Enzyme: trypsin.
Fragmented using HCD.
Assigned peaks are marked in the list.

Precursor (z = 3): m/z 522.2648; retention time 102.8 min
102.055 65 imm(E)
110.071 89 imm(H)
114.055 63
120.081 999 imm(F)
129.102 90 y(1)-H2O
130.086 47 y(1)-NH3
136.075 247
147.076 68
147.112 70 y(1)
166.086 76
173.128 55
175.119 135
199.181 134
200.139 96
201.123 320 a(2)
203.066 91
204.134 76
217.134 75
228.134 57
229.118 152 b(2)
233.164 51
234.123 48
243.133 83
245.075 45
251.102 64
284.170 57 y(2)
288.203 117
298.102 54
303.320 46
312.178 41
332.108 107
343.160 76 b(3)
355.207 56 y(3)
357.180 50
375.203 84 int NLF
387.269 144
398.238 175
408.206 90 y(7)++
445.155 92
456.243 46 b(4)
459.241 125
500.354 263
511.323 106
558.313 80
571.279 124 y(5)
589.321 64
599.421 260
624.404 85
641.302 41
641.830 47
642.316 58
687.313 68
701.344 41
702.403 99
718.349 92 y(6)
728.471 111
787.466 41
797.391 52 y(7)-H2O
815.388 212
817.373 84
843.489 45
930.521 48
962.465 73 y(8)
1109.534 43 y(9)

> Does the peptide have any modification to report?
None.

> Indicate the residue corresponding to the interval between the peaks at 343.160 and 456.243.
The match is leucine or isoleucine (L/I): gap 113.083, residue mass 113.084.

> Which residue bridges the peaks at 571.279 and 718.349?
That is a gap of 147.070, so it matches phenylalanine (F) (residue mass 147.068).

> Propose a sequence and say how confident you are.
VENLFFPFTDAHK (0.99)